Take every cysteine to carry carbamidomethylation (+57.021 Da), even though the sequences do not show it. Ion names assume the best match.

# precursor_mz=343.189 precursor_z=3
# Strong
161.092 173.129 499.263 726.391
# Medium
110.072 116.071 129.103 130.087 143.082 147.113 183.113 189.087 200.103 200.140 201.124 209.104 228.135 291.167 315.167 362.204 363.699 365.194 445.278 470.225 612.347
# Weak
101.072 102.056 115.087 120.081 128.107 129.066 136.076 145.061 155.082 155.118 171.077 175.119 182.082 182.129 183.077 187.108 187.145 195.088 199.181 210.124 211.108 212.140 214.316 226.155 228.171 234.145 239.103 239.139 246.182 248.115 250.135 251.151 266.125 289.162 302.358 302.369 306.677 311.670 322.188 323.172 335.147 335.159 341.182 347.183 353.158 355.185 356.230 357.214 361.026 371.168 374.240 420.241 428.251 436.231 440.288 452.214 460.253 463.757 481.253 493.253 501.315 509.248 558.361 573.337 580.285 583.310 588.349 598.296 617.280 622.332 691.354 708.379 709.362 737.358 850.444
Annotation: 147.113 y1 +K | 234.145 y2 +S | 291.167 y3 +G | 362.204 y4 +A | 499.263 y5 +H | 250.135 y5^2 | 612.347 y6 +I | 306.677 y6^2 | 726.391 y7 +N | 363.699 y7^2 | 420.241 y8^2 +I | 463.757 y9^2 +S | 189.087 b2 +TS | 129.103 y1-H2O | 130.087 y1-NH3 | 481.253 y5-H2O | 708.379 y7-H2O | 709.362 y7-NH3 | 355.185 y7-NH3^2 | 171.077 b2-H2O | 161.092 a2 | 266.125 internal-HAG | 315.167 internal-SIN | 322.188 internal-IHA | 353.158 internal-HAGS | 365.194 internal-NIH | 428.251 internal-SINI | 436.231 internal-NIHA | 110.072 immonium H
Sequence: TSINIHAGSK
Estimated probability: 0.99
Modifications: none | Calculated monoisotopic mass: 1026.5458 Da | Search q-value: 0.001 | Precursor neutral mass: 1026.545 Da | Residues whose order the peaks leave open: none

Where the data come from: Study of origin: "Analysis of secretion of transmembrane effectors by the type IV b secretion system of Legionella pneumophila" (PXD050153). Species of origin: Legionella pneumophila. Protease: trypsin. The fragmentation method was HCD, and the measurements were made on Q Exactive.